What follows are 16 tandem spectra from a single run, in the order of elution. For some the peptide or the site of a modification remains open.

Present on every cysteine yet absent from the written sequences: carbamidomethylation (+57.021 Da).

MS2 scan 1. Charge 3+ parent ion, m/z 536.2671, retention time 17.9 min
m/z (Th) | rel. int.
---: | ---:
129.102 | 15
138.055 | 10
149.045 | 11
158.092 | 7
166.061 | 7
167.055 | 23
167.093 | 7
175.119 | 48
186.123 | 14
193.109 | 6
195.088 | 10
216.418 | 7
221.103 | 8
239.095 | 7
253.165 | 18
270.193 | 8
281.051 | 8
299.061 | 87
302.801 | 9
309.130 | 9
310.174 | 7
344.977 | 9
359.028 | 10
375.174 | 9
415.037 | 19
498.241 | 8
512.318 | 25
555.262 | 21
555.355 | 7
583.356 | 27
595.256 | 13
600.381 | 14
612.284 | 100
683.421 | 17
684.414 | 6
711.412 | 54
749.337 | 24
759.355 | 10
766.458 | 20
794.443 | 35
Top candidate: IRLEAQM(+15.99)HGGGHER
Confidence: 99%
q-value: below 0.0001; Protein: Cysteine desulfurase IscS (iscS, B4EZU8); Species: Proteus mirabilis
Peak annotations:
mz,ion
158.09,y1-NH3
167.09,internal HG-CO
175.12,y1
195.09,internal HG
253.17,b2-NH3
270.19,b2
309.13,internal HGGG
375.17,y7++
498.24,y4
512.32,b4
555.26,y5
583.36,b5
595.26,y6-NH3
612.28,y6
683.42,a6
711.41,b6
749.34,y7

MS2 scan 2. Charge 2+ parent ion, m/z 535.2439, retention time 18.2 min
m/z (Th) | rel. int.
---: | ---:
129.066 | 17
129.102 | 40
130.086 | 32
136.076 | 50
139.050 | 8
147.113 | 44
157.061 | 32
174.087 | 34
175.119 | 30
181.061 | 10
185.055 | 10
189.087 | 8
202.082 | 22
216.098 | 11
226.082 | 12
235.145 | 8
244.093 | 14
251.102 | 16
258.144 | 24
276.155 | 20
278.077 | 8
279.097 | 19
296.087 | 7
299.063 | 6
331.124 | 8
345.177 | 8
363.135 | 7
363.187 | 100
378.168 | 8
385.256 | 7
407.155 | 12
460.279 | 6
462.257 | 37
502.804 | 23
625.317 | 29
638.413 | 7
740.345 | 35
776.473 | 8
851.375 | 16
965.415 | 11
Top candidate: NSQDYVSEK
Confidence: 99%
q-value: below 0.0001; Protein: Fructose-bisphosphate aldolase (fbaA, B4EUH9); Species: Proteus mirabilis
Peak annotations:
mz,ion
129.10,y1-H2O
130.09,y1-NH3
136.08,immonium Y
147.11,y1
174.09,a2
185.06,b2-NH3
202.08,b2
216.10,internal SQ
244.09,internal QD
251.10,internal DY-CO
258.14,y2-H2O
276.16,y2
279.10,internal DY
331.12,internal SQD
345.18,y3-H2O
363.19,y3
378.17,internal DYV
407.16,internal QDY
462.26,y4
625.32,y5
740.35,y6
851.38,y7-NH3

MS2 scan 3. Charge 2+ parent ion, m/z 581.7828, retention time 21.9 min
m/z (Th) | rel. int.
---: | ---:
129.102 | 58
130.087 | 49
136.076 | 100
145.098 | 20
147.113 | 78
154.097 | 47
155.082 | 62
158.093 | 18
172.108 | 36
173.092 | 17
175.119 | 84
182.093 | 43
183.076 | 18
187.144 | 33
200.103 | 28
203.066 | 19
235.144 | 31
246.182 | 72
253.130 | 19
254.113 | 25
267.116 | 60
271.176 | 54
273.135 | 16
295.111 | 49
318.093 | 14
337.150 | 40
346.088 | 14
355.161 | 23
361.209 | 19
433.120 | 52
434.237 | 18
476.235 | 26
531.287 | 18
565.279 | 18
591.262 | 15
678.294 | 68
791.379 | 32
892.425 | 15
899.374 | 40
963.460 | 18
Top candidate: KAGSIDDEEAK
Confidence: 90%
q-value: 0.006; Protein: IPO4/5-like TPR repeats domain-containing protein (CAALFM_C105630CA, A0A1D8PDL7); Species: Candida albicans
Peak annotations:
mz,ion
129.10,y1-H2O
130.09,y1-NH3
147.11,y1
476.24,y4
591.26,y5

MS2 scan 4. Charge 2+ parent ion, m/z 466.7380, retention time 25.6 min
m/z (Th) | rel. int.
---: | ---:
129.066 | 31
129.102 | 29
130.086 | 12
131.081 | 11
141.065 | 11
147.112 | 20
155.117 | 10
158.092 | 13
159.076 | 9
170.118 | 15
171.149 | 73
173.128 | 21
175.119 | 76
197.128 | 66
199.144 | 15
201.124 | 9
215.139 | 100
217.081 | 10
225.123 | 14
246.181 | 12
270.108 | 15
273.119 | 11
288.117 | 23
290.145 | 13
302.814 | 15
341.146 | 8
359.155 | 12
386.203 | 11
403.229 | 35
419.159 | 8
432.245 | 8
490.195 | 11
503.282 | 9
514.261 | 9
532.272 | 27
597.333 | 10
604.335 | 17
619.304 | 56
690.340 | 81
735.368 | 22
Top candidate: EIASELDR
Confidence: 99%
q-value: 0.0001; Protein: ATP-dependent protease ATPase subunit HslU (hslU, B4F171); Species: Proteus mirabilis
Peak annotations:
mz,ion
131.08,internal AS-CO
141.07,internal AS-H2O
158.09,y1-NH3
159.08,internal AS
175.12,y1
215.14,a2
217.08,internal SE
225.12,b2-H2O
270.11,internal ASE-H2O
273.12,y2-NH3
288.12,internal ASE
290.15,y2
386.20,y3-NH3
403.23,y3
514.26,y4-H2O
532.27,y4
619.30,y5
690.34,y6

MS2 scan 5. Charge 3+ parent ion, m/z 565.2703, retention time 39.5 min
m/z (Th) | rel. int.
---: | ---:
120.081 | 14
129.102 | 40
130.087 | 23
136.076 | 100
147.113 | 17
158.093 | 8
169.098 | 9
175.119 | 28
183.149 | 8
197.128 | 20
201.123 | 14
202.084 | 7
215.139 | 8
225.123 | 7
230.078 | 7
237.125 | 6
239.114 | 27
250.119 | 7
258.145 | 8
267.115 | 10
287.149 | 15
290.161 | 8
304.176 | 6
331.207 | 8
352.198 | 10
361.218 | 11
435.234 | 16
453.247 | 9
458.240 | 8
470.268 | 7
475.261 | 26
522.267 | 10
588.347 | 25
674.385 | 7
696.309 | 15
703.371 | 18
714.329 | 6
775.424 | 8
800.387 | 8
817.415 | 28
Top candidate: HTLTCTYNDLNSVR
Confidence: 99%
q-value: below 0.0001; Protein: Glutamate-1-semialdehyde 2,1-aminomutase (hemL, B4EUE1); Species: Proteus mirabilis
Peak annotations:
mz,ion
136.08,immonium Y
158.09,y1-NH3
175.12,y1
197.13,internal TL-H2O
202.08,internal NS
215.14,internal TL
230.08,internal ND
239.11,b2
352.20,b3
361.22,y3
435.23,b4-H2O
453.25,b4
458.24,y4-NH3
475.26,y4
588.35,y5
696.31,b6-H2O
703.37,y6
714.33,b6
800.39,y7-NH3
817.42,y7

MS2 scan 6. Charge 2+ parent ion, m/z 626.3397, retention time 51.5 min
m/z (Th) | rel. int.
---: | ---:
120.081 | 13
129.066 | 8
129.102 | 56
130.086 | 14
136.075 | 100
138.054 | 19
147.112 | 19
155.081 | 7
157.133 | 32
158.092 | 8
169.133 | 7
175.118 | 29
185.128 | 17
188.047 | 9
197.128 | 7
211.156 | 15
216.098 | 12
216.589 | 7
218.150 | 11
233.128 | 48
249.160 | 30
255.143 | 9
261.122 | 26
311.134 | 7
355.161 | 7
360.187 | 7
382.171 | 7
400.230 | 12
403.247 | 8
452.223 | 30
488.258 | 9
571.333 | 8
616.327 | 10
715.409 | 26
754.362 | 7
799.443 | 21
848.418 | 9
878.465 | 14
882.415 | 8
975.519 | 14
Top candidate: YLPYVQQAAAK
Confidence: 99%
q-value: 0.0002; Protein: peptidoglycan lytic exotransglycosylase (mltC, B4EUQ6); Species: Proteus mirabilis
Peak annotations:
mz,ion
129.10,y1-H2O
130.09,y1-NH3
136.08,immonium Y
147.11,y1
218.15,y2
249.16,a2
488.26,y9++
616.33,y6
715.41,y7
878.47,y8
975.52,y9

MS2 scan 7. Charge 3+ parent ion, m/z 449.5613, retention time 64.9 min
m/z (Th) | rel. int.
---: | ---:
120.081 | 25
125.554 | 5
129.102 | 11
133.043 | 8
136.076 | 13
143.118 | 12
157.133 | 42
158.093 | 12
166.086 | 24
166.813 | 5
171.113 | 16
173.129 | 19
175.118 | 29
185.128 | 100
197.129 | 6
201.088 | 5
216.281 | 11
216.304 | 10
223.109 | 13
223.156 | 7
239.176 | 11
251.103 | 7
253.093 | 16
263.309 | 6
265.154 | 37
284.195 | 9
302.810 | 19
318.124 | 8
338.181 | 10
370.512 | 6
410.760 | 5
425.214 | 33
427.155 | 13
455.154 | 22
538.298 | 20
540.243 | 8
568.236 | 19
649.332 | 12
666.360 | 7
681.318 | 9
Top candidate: DSDHLLQLSYR
Confidence: 99%
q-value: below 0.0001; Protein: LPS-assembly protein LptD (imp, B4F2H9); Species: Proteus mirabilis
Peak annotations:
mz,ion
136.08,immonium Y
158.09,y1-NH3
175.12,y1
338.18,y2
425.21,y3
427.16,a4
455.15,b4
538.30,y4
540.24,a5
568.24,b5
649.33,y5-NH3
666.36,y5
681.32,b6

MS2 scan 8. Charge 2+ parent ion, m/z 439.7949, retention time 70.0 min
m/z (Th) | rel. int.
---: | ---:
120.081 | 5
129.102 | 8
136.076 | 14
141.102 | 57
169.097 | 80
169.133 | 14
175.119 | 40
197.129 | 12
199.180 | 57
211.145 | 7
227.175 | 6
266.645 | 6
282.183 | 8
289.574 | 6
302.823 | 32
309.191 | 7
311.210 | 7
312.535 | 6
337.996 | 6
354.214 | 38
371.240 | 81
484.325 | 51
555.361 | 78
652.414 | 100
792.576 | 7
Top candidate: ILPALPVR
Confidence: 99%
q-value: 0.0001; Protein: NADH dehydrogenase (ndh, B4EVE9); Species: Proteus mirabilis
Peak annotations:
mz,ion
141.10,internal PA-CO
169.10,internal PA
169.13,internal PV-CO
175.12,y1
197.13,internal PV
199.18,a2
211.15,internal LP
227.18,b2
282.18,internal LPA
354.21,y3-NH3
371.24,y3
484.33,y4
555.36,y5
652.41,y6

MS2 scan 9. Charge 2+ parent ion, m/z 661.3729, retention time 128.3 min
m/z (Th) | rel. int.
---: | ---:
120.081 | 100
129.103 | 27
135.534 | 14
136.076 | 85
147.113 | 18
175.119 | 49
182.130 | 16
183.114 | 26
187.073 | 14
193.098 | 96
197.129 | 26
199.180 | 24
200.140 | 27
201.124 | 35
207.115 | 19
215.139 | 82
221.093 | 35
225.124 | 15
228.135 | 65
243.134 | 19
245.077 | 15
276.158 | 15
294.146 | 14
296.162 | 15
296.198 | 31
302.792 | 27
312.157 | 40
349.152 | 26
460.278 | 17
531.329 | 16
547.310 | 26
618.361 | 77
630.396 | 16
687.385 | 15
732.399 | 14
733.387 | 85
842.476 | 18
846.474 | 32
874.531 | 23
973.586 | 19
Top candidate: GYQVTLLSLAEK
Confidence: 99%
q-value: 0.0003; Protein: Lipopolysaccharide core biosynthesis glycosyl transferase (wabH, B4F126); Species: Proteus mirabilis
Peak annotations:
mz,ion
129.10,y1-H2O
136.08,immonium Y
147.11,y1
193.10,a2
221.09,b2
276.16,y2
349.15,b3
460.28,y4
547.31,y5
874.53,y8
973.59,y9

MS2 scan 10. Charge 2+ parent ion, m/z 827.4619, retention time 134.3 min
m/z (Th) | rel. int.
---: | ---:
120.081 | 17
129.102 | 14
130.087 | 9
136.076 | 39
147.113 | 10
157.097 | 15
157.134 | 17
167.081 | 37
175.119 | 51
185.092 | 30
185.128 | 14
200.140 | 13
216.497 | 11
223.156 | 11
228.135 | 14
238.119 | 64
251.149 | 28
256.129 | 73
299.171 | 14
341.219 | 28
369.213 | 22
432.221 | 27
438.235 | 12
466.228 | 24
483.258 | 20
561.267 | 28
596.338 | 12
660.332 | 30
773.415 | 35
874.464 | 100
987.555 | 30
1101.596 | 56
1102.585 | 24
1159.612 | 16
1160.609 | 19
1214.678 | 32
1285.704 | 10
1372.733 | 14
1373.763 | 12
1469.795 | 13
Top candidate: LAPSALNITLVEAGER
Confidence: 99%
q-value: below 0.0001; Protein: NADH dehydrogenase (ndh, B4EVE9); Species: Proteus mirabilis
Peak annotations:
mz,ion
157.10,internal PS-CO
157.13,a2
167.08,internal PS-H2O
175.12,y1
185.09,internal PS
185.13,b2
200.14,internal LN-CO
228.14,internal LN
238.12,internal APS-H2O
256.13,internal APS
299.17,internal ALN
341.22,a4
369.21,b4
432.22,y4
483.26,internal PSALN
561.27,y5
596.34,internal PSALNI
660.33,y6
773.42,y7
874.46,y8
987.56,y9
1101.60,y10
1214.68,y11
1285.70,y12
1372.73,y13
1469.80,y14

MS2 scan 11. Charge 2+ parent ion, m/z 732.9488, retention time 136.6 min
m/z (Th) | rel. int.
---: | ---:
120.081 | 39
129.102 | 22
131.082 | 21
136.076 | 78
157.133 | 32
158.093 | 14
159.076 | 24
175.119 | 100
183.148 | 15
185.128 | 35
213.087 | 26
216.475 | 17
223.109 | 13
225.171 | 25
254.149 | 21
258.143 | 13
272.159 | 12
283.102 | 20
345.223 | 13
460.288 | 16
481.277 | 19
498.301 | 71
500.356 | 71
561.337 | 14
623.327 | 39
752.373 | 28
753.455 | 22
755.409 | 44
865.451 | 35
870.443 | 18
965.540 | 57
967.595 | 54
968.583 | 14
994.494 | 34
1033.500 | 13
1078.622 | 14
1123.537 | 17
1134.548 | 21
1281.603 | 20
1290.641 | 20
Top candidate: RLLDLAAPDIIVR
Confidence: 90%
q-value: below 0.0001; Protein: DNA-directed RNA polymerase subunit beta' (rpoC, B4EYU8); Species: Proteus mirabilis
Peak annotations:
mz,ion
158.09,y1-NH3
175.12,y1
481.28,b4-NH3
498.30,b4
500.36,y4
753.46,b7
965.54,b9
967.60,y9
1078.62,b10

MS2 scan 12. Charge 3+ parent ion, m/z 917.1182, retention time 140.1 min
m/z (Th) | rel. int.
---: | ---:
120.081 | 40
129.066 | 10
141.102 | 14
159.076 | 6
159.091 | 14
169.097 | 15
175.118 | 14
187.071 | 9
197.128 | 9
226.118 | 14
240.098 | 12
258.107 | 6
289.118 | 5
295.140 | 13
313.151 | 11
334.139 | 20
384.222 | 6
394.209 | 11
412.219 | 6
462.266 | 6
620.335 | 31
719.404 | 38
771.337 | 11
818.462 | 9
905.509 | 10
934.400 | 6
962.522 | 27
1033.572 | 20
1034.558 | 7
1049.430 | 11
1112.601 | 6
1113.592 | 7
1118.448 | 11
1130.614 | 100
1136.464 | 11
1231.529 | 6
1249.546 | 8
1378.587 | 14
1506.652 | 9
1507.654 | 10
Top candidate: DAFVSNHYDSLEQLPAGSVVGTSSLR
Confidence: 99%
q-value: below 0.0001; Protein: Porphobilinogen deaminase (hemC, B4F1X3); Species: Proteus mirabilis
Peak annotations:
mz,ion
120.08,immonium F
129.07,internal AG
141.10,internal PA-CO
159.08,a2
169.10,internal PA
175.12,y1
187.07,b2
226.12,internal PAG
240.10,internal EQ-H2O
258.11,internal EQ
313.15,internal PAGS
334.14,b3
412.22,internal PAGSV
462.27,y4
620.34,y6
719.40,y7
771.34,b7
905.51,y9
934.40,b8
962.52,y10
1049.43,b9
1112.60,y12-H2O
1113.59,y12-NH3
1118.45,b10-H2O
1130.61,y12
1136.46,b10
1231.53,b11-H2O
1249.55,b11
1378.59,b12
1506.65,b13
1507.65,b13 iso1

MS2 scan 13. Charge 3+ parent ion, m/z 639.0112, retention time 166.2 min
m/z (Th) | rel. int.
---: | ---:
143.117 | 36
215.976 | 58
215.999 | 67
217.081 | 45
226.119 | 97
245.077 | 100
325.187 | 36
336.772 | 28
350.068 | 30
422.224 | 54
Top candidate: DELPQVMAGLGIAVVSTSK
Confidence: 60%
Close rivals: another sequence or form [40%]
Peak annotations:
mz,ion
217.08,a2
245.08,b2
325.19,internal PQV
422.22,y4

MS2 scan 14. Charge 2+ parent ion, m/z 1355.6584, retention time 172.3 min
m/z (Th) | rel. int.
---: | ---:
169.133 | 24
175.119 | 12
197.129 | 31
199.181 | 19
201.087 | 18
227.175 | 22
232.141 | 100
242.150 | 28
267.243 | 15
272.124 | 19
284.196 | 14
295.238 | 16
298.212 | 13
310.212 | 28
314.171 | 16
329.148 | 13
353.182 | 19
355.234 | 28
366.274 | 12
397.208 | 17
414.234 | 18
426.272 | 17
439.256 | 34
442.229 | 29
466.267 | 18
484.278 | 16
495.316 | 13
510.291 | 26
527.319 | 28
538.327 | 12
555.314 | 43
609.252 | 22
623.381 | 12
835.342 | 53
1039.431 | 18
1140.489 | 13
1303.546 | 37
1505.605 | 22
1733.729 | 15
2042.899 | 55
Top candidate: LLAEAGLPVIEVSDYTGFPEMMDGR
Confidence: 98%
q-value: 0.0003; Protein: Bifunctional purine biosynthesis protein PurH (purH, B4EYT2); Species: Proteus mirabilis
Peak annotations:
mz,ion
169.13,internal PV-CO
175.12,y1
197.13,internal PV
199.18,a2
201.09,internal AE
227.18,b2
232.14,y2
242.15,internal AGL
272.12,internal AEA
298.21,b3
310.21,internal LPV
314.17,internal LAE
329.15,internal AEAG
439.26,internal PVIE
527.32,a6
538.33,internal PVIEV
555.31,b6
609.25,y5
835.34,y7
1039.43,y9
1140.49,y10
1303.55,y11
1505.61,y13
1733.73,y15
2042.90,y18

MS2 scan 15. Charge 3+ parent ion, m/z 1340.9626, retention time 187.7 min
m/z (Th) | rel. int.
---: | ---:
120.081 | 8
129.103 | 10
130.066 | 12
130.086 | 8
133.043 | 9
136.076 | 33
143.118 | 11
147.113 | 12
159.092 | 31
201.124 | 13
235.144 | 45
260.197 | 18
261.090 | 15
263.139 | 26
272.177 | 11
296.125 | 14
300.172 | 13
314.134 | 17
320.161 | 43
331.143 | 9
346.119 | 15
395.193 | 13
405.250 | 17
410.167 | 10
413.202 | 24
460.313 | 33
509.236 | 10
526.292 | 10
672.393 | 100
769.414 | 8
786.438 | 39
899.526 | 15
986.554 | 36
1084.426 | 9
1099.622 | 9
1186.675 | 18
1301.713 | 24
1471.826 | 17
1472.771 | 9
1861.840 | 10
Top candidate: YVGICGQGPSDHEDFAQWLMEEGIDSLSLNPDTVIK
Confidence: 90%
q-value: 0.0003; Protein: Phosphoenolpyruvate synthase (ppsA, B4EX56); Species: Proteus mirabilis
Peak annotations:
mz,ion
120.08,immonium F
129.10,y1-H2O
130.09,y1-NH3
133.04,immonium C(cam)
136.08,immonium Y
147.11,y1
159.09,immonium W
201.12,internal SL
235.14,a2
260.20,y2
261.09,internal ME
263.14,b2
272.18,internal WL-CO
296.13,internal PDT-H2O
300.17,internal WL
314.13,internal PDT
320.16,b3
331.14,internal GIC
346.12,internal CGQ
413.20,internal PDTV
460.31,y4
526.29,internal PDTVI
672.39,y6
769.41,y7-NH3
786.44,y7
899.53,y8
986.55,y9
1186.68,y11
1301.71,y12

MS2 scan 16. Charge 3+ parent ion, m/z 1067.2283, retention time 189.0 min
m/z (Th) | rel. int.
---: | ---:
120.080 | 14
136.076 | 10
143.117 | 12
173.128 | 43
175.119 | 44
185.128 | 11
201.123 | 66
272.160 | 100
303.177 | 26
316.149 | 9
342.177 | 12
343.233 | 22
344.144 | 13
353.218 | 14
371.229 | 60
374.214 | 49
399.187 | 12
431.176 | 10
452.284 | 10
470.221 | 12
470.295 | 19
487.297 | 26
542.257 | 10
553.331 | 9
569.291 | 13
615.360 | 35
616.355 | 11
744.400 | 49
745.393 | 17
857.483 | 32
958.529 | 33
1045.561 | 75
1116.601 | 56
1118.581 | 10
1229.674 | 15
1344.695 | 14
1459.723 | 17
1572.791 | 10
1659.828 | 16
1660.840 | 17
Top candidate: SLAVVSESLLEANNLSLDDLASTLEQLAQR
Confidence: 99%
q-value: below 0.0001; Protein: Modulator of DNA gyrase (tldD, B4EX37); Species: Proteus mirabilis
Peak annotations:
mz,ion
173.13,a2
175.12,y1
185.13,internal LA
201.12,b2
272.16,b3
303.18,y2
316.15,internal VSE
342.18,internal NNL
343.23,a4
344.14,internal LDD
353.22,b4-H2O
371.23,b4
374.21,y3
431.18,internal SLDD
452.28,b5-H2O
470.30,b5
487.30,y4
615.36,y5
744.40,y6
857.48,y7
958.53,y8
1045.56,y9
1116.60,y10
1229.67,y11
1344.70,y12
1459.72,y13

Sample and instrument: Species listed for the study: Candida albicans and Proteus mirabilis HI4320. Conditions of this sample: strain: HI4320; medium: KBM cell culture medium; treatment: none (unconditioned medium); time: 5 h. Proteolytic enzyme: trypsin. Note that the instrument was Q Exactive HF.